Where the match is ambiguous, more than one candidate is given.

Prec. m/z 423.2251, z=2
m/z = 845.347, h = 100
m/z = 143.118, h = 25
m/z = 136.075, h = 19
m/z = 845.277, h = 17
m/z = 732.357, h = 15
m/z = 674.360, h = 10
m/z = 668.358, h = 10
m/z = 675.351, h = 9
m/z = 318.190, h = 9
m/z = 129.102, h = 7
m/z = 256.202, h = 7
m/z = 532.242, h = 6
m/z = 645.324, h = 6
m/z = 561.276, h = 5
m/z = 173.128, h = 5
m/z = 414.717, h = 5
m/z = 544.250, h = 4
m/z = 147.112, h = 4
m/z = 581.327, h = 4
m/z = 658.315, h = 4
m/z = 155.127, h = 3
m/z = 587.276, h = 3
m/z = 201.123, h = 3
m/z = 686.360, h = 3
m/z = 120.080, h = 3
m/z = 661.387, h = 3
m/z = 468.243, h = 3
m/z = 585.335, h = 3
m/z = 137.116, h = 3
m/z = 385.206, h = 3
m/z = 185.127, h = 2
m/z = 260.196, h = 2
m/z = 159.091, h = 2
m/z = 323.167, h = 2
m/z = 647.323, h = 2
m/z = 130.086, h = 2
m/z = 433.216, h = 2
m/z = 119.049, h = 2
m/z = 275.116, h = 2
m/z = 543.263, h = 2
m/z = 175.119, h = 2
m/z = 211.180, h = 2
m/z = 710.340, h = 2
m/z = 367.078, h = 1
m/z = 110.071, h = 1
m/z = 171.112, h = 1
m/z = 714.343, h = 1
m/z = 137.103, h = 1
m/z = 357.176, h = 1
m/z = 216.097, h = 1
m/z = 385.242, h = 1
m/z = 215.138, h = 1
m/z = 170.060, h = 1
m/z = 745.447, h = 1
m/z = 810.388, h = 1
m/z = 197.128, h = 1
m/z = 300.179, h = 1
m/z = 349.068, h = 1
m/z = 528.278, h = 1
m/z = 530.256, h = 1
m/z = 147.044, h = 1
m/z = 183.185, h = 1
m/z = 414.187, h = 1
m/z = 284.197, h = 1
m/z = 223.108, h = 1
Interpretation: ISIM[Oxidation]AER[Label:13C(6)15N(4)]
Confidence in the match: 80%
Other candidates: something unlisted (confidence 20%)
Measured neutral mass: 844.436 Da
Marked peaks:
mz,ion
173.128,a2
185.127,y1
201.123,b2
323.167,y5++
385.206,y3
468.243,y4-CH4SO
532.242,y4
581.327,y5-CH4SO
645.324,y5
668.358,y6-CH4SO
714.343,y6-H2O
732.357,y6

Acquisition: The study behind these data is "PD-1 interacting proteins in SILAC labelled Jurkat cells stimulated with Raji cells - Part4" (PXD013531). The biological material was derived from Homo sapiens. The digestion used trypsin. What were the spectra measured on? Orbitrap Fusion Lumos. Fragments with a clear isotope pattern were recalculated as singly charged ions.